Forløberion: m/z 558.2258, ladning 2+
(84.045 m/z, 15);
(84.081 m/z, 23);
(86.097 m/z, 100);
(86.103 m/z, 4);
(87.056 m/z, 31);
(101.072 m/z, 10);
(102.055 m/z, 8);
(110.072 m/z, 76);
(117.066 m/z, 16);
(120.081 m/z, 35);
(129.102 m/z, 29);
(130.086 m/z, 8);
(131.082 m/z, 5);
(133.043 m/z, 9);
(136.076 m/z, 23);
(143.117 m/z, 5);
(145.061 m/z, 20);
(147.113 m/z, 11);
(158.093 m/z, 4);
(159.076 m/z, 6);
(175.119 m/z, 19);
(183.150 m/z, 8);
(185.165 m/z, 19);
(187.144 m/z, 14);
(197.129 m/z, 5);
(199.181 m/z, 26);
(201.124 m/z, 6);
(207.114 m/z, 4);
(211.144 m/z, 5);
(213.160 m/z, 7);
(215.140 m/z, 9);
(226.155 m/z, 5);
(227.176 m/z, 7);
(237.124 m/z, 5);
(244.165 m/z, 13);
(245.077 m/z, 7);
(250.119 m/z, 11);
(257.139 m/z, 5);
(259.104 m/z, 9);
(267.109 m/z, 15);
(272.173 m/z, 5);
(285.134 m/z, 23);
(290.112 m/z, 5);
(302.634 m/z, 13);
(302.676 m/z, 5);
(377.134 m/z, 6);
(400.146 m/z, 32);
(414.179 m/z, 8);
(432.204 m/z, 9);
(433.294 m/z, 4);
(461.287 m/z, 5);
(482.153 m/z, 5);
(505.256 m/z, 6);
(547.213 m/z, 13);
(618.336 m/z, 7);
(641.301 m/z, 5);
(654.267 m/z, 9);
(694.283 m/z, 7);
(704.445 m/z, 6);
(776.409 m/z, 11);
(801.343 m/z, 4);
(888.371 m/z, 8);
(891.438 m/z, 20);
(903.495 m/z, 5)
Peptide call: SGNYFFHED
Probability: 99%
PTMs: none
Formula: C51H62N12O17
Monoisotopic mass: 1114.4356 Da
Precursor mass error: +1.3 ppm
Explained intensity: 36%
Cleavages seen: 5 of 8
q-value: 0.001
Source protein: ATP binding cassette sub family E (EmuJ_001052900, A0A068YE03)
Organism: Echinococcus multilocularis
Measured neutral mass: 1114.437 Da
Ion assignments: y3 +HED = 400.146, y4 +F = 547.213, y5 +F = 694.283, b2 +SG = 145.061, b3 +N = 259.104, y2-H2O = 245.077, a2 = 117.066, internal-FHE = 414.179, internal-FFH = 432.204, imm(E-H2O) = 84.045, imm(N) = 87.056, imm(E) = 102.055, imm(H) = 110.072, imm(F) = 120.081, imm(Y) = 136.076

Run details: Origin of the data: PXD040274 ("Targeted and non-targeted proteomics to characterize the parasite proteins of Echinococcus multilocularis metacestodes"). The specimen is from Echinococcus multilocularis. The protease used was trypsin. MS2 fragmentation method: HCD.